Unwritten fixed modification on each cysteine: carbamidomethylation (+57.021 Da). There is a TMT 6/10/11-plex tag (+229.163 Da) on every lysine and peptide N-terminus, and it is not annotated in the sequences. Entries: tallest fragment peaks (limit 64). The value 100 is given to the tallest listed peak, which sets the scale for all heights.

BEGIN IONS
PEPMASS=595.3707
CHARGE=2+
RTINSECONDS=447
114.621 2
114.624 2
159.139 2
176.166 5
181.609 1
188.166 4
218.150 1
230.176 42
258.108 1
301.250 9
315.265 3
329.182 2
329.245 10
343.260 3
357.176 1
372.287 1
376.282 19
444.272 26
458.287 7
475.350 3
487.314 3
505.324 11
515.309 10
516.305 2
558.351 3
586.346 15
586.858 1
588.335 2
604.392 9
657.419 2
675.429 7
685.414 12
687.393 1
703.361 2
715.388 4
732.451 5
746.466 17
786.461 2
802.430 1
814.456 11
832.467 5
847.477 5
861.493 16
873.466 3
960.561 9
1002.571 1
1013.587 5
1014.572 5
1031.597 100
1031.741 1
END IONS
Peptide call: VDAAVEK
Est. probability: 0.99
Theoretical neutral mass: 1188.7120 Da; From protein: Isocitrate dehydrogenase [NADP] (icd, P08200); Residues: 49-55; Protein's organism: Escherichia coli; Neutral mass: 1188.727 Da; Specificity: one end was not made by the enzyme; Stretches of unproven order: none
Peak identities: [(376.282, "y(1)"), (505.324, "y(2)"), (604.392, "y(3)"), (675.429, "y(4)"), (746.466, "y(5)"), (861.493, "y(6)"), (329.245, "b(1)"), (444.272, "b(2)"), (515.309, "b(3)"), (586.346, "b(4)"), (685.414, "b(5)"), (814.456, "b(6)"), (657.419, "y(4)-H2O"), (301.250, "a(1)"), (487.314, "a(3)"), (558.351, "a(4)"), (786.461, "a(6)"), (586.858, "precursor-NH3++")]

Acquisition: Sample organism: Escherichia coli. Conditions of this sample: strain: DH5-alpha; material: cell lysate digest; medium: LB broth. For digestion, trypsin was used. Fragmentation was carried out by HCD, with Orbitrap Fusion as the instrument.